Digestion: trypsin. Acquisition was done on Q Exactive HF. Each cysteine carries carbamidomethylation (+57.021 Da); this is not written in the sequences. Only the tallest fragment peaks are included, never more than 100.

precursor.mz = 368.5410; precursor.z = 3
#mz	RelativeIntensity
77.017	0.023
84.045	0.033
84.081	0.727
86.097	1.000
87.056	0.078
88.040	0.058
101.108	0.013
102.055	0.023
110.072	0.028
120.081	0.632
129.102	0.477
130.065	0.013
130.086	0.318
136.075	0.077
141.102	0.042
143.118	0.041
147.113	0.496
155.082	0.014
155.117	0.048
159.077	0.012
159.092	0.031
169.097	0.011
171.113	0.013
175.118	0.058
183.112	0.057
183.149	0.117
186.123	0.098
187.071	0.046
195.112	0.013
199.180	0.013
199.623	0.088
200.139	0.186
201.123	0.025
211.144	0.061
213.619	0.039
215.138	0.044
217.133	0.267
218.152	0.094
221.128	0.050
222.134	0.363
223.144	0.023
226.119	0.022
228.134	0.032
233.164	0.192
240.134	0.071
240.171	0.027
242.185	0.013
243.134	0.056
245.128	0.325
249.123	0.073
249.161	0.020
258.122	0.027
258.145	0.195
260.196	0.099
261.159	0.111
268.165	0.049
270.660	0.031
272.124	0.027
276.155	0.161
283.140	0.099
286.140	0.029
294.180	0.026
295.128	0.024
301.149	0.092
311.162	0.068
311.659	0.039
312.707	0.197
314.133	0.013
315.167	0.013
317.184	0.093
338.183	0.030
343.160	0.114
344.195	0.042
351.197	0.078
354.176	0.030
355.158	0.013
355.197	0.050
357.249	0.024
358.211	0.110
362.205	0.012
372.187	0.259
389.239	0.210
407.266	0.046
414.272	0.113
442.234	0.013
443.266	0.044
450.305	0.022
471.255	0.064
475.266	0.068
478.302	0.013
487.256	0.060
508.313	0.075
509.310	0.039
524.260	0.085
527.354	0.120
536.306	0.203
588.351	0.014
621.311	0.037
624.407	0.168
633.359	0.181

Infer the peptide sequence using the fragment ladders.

Neutral precursor mass: 1102.601 Da, from m/z 368.5410 at charge 3+.

y series, C-terminal residue first, counted from water plus a proton (19.018):
y1 147.113: +128.095 = K
y2 276.155: +129.042 = E
y3 389.239: +113.084 = L/I
y4 536.306: +147.067 = F
y5 633.359: +97.053 = P
Interval from the last y ion to the full peptide (MH+): 470.25 = a stretch of undetermined residues

Starting from a proton (1.007), the b series reads from the N-terminus:
b2 186.123: +185.116 = a gap (could be G + K, in either order)
b3 301.149: +115.026 = D
b4 372.187: +71.038 = A
b5 471.255: +99.068 = V

Putting the steps together: <gap 185.116>DAVPFLEK. This is not a full sequence. I and L are not distinguished.

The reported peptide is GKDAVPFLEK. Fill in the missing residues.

- GK: calculated 185.116, observed 185.116
Its calculated mass is 1102.602 Da, and the precursor gives 1102.601.

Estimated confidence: 99%
Labelled peaks: 84.045: immonium E-H2O, 84.081: immonium K-NH3, 86.097: immonium L/I, 88.040: immonium D, 101.108: immonium K, 102.055: immonium E, 120.081: immonium F, 129.102: y1-H2O, 130.086: y1-NH3, 143.118: internal AV-CO, 147.113: y1, 159.077: internal DA-CO, 169.097: b2-NH3, 171.113: internal AV, 186.123: b2, 187.071: internal DA, 215.138: internal LE-CO, 217.133: internal PF-CO, 233.164: internal FL-CO, 243.134: internal LE, 245.128: internal PF, 258.145: y2-H2O, 261.159: internal FL, 268.165: internal AVP, 276.155: y2, 283.140: b3-H2O, 286.140: internal DAV, 301.149: b3, 315.167: internal KDA, 317.184: y5++, 344.195: a4, 354.176: b4-H2O, 355.158: b4-NH3, 358.211: internal PFL, 372.187: b4, 389.239: y3, 471.255: b5, 487.256: internal PFLE, 536.306: y4, 633.359: y5